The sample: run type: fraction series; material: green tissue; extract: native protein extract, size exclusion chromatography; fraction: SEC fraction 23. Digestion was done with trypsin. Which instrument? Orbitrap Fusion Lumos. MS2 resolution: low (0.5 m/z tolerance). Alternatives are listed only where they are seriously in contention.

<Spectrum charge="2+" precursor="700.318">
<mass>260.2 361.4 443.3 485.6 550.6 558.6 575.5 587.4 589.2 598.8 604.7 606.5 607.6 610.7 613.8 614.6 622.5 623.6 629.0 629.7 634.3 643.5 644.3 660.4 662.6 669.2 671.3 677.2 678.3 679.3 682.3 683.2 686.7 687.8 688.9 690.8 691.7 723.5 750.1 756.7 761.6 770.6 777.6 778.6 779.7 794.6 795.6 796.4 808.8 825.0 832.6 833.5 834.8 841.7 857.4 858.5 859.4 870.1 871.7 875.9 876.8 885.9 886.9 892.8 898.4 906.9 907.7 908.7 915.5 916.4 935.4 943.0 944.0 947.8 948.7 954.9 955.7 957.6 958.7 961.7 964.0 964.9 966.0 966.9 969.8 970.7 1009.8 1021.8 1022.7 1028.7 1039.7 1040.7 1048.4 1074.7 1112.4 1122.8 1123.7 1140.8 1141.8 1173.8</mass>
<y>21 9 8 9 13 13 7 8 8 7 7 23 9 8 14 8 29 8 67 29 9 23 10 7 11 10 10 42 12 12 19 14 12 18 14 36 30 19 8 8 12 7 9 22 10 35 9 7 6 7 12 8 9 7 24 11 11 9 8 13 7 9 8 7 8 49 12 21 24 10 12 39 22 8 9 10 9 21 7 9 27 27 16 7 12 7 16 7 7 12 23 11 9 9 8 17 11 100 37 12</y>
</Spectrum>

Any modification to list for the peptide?
No reportable modification.

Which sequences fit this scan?
NAWAYATNFTPGS (99%)

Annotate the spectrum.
{"260.2": "y3", "361.4": "y4", "443.3": "b4", "589.2": "b5-NH3", "606.5": "b5", "607.6": "b5 isotope", "622.5": "y6", "623.6": "y6 isotope", "660.4": "b6-NH3", "677.2": "b6", "678.3": "b6 isotope", "723.5": "y7", "778.6": "b7", "779.7": "b7 isotope", "794.6": "y8", "795.6": "y8 isotope", "957.6": "y9", "958.7": "y9 isotope", "1021.8": "b9-H2O", "1028.7": "y10", "1039.7": "b9", "1040.7": "b9 isotope", "1140.8": "b10", "1141.8": "b10 isotope"}

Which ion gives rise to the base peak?
You are looking at b10 at m/z 1140.8, which corresponds to the first 10 residues (NAWAYATNFT), charge 1+.

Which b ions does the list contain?
b4, b5, b6, b7, b9 and b10.

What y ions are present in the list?
y3, y4, y6, y7, y8, y9 and y10.

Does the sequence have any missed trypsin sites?
None were missed.